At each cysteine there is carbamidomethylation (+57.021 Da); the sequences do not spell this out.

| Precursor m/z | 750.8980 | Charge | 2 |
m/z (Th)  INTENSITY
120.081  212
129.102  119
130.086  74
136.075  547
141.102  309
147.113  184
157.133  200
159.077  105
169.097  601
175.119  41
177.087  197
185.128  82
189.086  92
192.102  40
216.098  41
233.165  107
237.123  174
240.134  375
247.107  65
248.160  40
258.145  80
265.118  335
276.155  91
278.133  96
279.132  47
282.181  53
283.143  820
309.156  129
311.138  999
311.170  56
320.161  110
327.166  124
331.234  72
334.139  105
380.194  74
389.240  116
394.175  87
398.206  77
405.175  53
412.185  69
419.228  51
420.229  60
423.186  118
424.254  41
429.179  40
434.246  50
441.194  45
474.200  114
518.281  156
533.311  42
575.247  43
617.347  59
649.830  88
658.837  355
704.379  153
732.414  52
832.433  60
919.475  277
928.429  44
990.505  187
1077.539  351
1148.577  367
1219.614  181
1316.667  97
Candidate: ALPAASASQSVELEK
Match probability: 99%
Modifications: none
Calculated monoisotopic mass: 1499.7831 Da
Error: -1.1 ppm
Explained intensity: 39%
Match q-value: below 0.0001
Stretches of unproven order: A1-L2
Peak assignments:
129.10: y1-H2O
130.09: y1-NH3
147.11: y1
157.13: a2
185.13: b2
240.13: internal PAA
258.15: y2-H2O
276.16: y2
282.18: b3
327.17: internal PAAS
389.24: y3
398.21: internal PAASA
424.25: b5
518.28: y4
617.35: y5
649.83: y13-H2O²⁺
658.84: y13²⁺
704.38: y6
832.43: y7
919.48: y8
990.51: y9
1077.54: y10
1148.58: y11
1219.61: y12
1316.67: y13

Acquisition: Protein cleavage by trypsin. For these measurements the instrument was Q Exactive and fragmentation was done by HCD.